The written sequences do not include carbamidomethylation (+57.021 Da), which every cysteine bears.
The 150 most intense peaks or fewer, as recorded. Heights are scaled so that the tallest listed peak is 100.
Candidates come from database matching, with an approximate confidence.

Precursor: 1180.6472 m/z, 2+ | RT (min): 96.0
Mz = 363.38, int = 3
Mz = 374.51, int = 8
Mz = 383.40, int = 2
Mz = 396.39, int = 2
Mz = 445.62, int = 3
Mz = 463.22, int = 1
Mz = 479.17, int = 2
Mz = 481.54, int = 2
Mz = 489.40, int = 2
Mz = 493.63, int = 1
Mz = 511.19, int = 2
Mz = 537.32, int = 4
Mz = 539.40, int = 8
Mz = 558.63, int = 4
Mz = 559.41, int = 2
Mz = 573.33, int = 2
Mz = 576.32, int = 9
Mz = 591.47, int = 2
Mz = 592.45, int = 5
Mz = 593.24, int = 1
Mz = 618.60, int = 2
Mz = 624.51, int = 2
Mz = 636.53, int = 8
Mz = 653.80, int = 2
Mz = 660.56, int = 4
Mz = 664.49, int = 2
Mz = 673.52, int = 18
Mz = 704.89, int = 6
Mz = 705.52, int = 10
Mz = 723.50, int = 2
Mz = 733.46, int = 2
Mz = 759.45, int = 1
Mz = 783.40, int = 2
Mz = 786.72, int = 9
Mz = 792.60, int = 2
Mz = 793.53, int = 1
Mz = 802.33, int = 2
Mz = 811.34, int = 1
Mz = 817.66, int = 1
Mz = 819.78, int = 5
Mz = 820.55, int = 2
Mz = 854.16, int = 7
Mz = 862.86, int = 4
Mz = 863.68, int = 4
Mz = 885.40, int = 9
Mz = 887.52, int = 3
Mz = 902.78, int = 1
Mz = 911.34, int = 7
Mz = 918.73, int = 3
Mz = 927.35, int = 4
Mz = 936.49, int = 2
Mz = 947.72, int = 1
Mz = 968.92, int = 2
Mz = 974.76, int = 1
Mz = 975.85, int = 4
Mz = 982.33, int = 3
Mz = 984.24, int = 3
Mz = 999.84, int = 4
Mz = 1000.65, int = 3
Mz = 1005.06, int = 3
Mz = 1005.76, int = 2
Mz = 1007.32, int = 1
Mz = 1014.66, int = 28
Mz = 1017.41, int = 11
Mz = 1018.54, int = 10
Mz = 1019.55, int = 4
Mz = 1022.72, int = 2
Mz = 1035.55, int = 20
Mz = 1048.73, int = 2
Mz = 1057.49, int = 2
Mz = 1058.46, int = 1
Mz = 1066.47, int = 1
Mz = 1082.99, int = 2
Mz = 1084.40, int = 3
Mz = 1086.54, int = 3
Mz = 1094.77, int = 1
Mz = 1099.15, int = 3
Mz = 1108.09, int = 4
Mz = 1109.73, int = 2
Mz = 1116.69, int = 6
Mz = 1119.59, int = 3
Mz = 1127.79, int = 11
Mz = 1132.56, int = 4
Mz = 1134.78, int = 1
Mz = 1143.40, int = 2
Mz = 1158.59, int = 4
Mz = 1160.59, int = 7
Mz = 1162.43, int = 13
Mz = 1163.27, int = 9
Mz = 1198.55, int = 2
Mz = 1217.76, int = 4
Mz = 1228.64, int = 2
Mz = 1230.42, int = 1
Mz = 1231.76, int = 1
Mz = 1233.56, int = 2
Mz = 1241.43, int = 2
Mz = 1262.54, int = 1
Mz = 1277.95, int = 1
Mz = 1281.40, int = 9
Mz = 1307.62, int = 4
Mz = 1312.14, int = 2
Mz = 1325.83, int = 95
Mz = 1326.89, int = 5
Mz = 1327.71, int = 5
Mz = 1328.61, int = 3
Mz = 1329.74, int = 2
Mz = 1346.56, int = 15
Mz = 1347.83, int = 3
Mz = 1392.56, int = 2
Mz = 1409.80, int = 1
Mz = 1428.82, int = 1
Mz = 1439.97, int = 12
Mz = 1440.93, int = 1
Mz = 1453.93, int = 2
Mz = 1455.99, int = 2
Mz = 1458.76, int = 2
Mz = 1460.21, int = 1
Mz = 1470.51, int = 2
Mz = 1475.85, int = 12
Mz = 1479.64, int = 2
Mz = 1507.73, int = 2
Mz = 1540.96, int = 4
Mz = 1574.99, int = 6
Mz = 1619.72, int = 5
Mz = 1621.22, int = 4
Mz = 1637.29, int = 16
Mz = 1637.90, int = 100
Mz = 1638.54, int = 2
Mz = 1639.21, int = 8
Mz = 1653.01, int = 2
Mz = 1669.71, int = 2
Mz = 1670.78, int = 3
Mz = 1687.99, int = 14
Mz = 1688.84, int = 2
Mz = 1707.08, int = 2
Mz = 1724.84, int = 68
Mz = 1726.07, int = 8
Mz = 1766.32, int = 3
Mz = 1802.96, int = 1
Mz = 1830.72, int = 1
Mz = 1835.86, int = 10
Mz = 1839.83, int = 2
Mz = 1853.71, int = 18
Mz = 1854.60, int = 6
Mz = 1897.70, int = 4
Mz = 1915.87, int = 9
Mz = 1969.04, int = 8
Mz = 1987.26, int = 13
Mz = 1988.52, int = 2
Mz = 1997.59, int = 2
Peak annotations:
m/z 374.51: y4
m/z 558.63: y6
m/z 673.52: y7
m/z 786.72: y8
m/z 885.40: y9
m/z 1014.66: y10
m/z 1127.79: y11
m/z 1228.64: y12
m/z 1325.83: y13
m/z 1439.97: y14
m/z 1540.96: y15
m/z 1637.90: y16
m/z 1724.84: y17
m/z 984.24: y19++
m/z 636.53: b5
m/z 723.50: b6
m/z 1035.55: b9
m/z 1132.56: b10
m/z 1233.56: b11
m/z 1346.56: b12
m/z 1475.85: b13
m/z 1574.99: b14
m/z 1687.99: b15
m/z 1915.87: b17
m/z 1987.26: b18
m/z 705.52: b6-H2O
m/z 1017.41: b9-H2O
m/z 1458.76: b13-NH3
m/z 1969.04: b18-H2O
m/z 1326.89: y13 isotope
m/z 1440.93: y14 isotope
m/z 1688.84: b15 isotope
Top hit: VFFLESPTNPTLEVIDIAGVAK [99%]
Mods: none | Molecular formula: C110H174N24O33 | Mass error: +5.2 ppm | Explained intensity: 57% | Backbone bonds with an ion: 15 of 21 | Order taken from the database: V1-F3, L4-E5, G19-K22

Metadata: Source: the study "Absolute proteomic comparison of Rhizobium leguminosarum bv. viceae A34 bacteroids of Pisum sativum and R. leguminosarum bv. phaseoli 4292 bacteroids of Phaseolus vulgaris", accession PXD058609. Bacteroid proteomes of near isogenic Rhizobium leguminosarum strains were compared between pea nodules (bv. viciae A34) and common bean nodules (bv. phaseoli 4292). Absolute protein abundance was measured with a Hi3 spike-in standard, using three biological replicates each run three times. Sample details: material: root nodule bacteroids. Proteolysis was carried out with trypsin. MS/MS on LTQ Orbitrap, fragmentation by CID. Fragment m/z values are accurate only to about 0.5.